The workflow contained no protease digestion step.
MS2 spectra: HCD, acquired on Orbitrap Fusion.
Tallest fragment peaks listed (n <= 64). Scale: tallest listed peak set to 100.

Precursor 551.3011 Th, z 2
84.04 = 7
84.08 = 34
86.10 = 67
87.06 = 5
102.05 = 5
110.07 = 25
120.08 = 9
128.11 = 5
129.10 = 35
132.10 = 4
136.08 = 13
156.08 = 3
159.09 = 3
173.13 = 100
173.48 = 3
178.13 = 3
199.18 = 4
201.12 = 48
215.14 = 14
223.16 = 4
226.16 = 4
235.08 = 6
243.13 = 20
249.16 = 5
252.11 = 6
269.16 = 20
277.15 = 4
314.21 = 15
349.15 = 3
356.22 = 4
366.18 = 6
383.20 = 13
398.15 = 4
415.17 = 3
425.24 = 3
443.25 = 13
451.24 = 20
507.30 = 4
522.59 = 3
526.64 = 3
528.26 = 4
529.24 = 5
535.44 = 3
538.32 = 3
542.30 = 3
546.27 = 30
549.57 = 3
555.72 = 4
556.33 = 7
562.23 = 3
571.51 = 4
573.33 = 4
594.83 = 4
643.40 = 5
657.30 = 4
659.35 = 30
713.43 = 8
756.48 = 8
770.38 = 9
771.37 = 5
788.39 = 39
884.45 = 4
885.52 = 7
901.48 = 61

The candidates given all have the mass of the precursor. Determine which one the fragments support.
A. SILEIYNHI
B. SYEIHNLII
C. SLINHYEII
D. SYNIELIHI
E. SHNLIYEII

A, namely SILEIYNHI. Matching the b and y ions to the spectrum gives 12 for A, 1 for B, 6 for C, 2 for D and 1 for E.

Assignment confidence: very strong, 99%
Fragment annotation: 132.10 = y1+ | 269.16 = y2+ | 383.20 = y3+ | 546.27 = y4+ | 659.35 = y5+ | 788.39 = y6+ | 901.48 = y7+ | 451.24 = y7++ | 201.12 = b2+ | 314.21 = b3+ | 443.25 = b4+ | 556.33 = b5+ | 366.18 = y3-NH3+ | 528.26 = y4-H2O+ | 529.24 = y4-NH3+ | 770.38 = y6-H2O+ | 771.37 = y6-NH3+ | 884.45 = y7-NH3+ | 425.24 = b4-H2O+ | 538.32 = b5-H2O+ | 173.13 = a2+ | 542.30 = precursor-H2O++ | 215.14 = internal-LE-CO | 243.13 = internal-LE | 249.16 = internal-IY-CO | 252.11 = internal-NH | 277.15 = internal-IY | 356.22 = internal-ILE | 415.17 = internal-YNH | 84.04 = Imm-E-H2O | 86.10 = Imm-L/I | 87.06 = Imm-N | 102.05 = Imm-E | 110.07 = Imm-H | 136.08 = Imm-Y